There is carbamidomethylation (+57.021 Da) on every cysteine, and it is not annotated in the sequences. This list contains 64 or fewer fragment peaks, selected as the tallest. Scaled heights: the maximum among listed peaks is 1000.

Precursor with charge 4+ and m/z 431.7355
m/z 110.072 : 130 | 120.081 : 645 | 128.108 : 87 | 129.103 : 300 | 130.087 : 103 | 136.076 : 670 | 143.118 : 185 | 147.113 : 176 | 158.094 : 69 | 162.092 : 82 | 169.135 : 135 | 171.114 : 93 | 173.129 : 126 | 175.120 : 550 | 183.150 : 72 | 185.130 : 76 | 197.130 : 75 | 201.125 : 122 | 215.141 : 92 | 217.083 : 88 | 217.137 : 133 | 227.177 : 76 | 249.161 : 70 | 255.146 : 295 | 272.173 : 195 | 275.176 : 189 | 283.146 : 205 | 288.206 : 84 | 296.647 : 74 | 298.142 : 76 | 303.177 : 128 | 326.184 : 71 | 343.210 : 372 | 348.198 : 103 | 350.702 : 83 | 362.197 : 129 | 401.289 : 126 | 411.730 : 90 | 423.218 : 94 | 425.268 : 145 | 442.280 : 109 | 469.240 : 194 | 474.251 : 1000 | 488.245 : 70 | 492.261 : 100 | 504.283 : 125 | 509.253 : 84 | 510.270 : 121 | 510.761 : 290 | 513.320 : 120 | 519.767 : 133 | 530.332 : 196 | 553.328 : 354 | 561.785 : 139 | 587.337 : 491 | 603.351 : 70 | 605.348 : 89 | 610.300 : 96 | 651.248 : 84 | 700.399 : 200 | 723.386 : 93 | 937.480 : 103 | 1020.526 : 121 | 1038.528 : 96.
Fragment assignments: y1+ = 175.120, y2+ = 272.173, y3+ = 343.210, y4+ = 474.251, y5+ = 587.337, b4+ = 509.253, b5+ = 610.300, b6+ = 723.386, b6++ = 362.197, b7++ = 411.730, b8+ = 937.480, b8++ = 469.240, b9+ = 1038.528, b9++ = 519.767, y1-NH3+ = 158.094, y2-NH3+ = 255.146, y3-NH3+ = 326.184, b2-H2O++ = 120.081, b5-H2O++ = 296.647, b9-H2O+ = 1020.526, b9-H2O++ = 510.761, internal TV-CO = 173.129, internal TI-H2O = 197.130, internal TV = 201.125, internal TI = 215.141, internal DT = 217.083, immonium H = 110.072
Likeliest peptide: KQDHTIVDTVLMAPR, 99%
Modifications: none
Chemical formula: C74H126N22O23S
Matched intensity: 53%
Cleavages seen: 11 of 14
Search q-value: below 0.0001
Protein match: Integrin beta-4 (ITGB4, P16144)
Location: 878-892
Order taken from the database: K1-H4

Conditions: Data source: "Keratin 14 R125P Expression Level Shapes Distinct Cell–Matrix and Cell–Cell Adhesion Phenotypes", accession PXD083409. The specimen is from Homo sapiens. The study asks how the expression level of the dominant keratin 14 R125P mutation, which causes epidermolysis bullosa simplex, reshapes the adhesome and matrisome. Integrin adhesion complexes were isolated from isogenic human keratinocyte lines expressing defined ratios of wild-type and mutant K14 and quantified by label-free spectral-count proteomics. Experimental condition: material: integrin adhesion complexes from keratinocytes; time: 72 h culture; extract: DTBP-crosslinked integrin adhesion complex isolation, in-gel trypsin digestion. Proteins were proteolysed with trypsin. The experiment used Q Exactive HF as its mass spectrometer.